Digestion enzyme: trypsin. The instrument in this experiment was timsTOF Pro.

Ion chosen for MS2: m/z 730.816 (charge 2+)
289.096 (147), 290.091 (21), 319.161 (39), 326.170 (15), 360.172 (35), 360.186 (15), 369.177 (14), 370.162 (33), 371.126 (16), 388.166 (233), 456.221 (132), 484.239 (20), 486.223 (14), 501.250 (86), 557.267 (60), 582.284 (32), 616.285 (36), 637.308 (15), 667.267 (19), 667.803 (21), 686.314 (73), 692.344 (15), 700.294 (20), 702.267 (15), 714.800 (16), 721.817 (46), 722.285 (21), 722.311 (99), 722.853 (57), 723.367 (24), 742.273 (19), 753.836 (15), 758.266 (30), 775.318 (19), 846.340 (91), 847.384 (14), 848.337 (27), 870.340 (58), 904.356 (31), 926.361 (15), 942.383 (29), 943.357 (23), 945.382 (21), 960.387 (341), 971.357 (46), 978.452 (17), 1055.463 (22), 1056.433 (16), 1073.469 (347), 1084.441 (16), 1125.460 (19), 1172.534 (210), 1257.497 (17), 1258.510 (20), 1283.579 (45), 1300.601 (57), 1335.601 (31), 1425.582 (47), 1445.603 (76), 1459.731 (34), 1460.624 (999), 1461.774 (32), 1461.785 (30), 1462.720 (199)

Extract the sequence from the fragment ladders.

Precursor neutral mass is 1459.617 Da (m/z 730.816, charge state 2+).

y ladder, starting at 19.018 for water plus a proton, read from the C-terminus:
y? 319.161: +300.143 = an unassigned stretch
y? 456.221: +137.060 = H
y? 557.267: +101.046 = T
y? 686.314: +129.047 = E
y? 846.340: +160.026 = C(+57.02)
y? 960.387: +114.047 = N
y? 1073.469: +113.082 = L/I
y? 1172.534: +99.065 = V
y? 1300.601: +128.067 = Q
From the final y ion to the full peptide (MH+): 160.02 = C(+57.02)

With a proton (1.007) as the starting point, the b ladder from the N-terminus reads:
b2 289.096: +288.089 = a gap that fits C(+57.02) + Q (order open)
b3 388.166: +99.070 = V
b4 501.250: +113.084 = L/I
b6 775.318: +274.068 = a gap that fits C(+57.02) + N (order open)
b7 904.356: +129.038 = E
b? 1257.497: +353.141 = an unassigned stretch
MH+ less water exceeds the last b ion by 185.12, corresponding to a gap that fits G + K (order open)

Joining the ladders at b 1257.497 and y 319.161: 115.03 = D

Reading, N- to C-terminus: C(cam)QVLNC(cam)ETHD[185.12 Da] (unresolved stretches are given as masses). L = Leu or Ile.

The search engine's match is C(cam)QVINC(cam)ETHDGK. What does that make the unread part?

GK accounts for the 185.12 gap (calc. 185.116).
Peptide mass: 1459.618 Da (calculated).

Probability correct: 99%
Labelled peaks: 319.161 y3 +DGK; 456.221 y4 +H; 557.267 y5 +T; 686.314 y6 +E; 846.340 y7 +C(cam); 960.387 y8 +N; 1073.469 y9 +I; 1172.534 y10 +V; 1300.601 y11 +Q; 289.096 b2 +C(cam)Q; 388.166 b3 +V; 501.250 b4 +I; 775.318 b6 +NC(cam); 904.356 b7 +E; 1257.497 b10 +THD; 942.383 y8-H2O; 943.357 y8-NH3; 1055.463 y9-H2O; 1056.433 y9-NH3; 1283.579 y11-NH3; 1125.460 b9-NH3; 360.172 a3; 721.817 precursor-H2O++; 722.311 precursor-NH3++; 1460.624 precursor; 1258.510 b10 isotope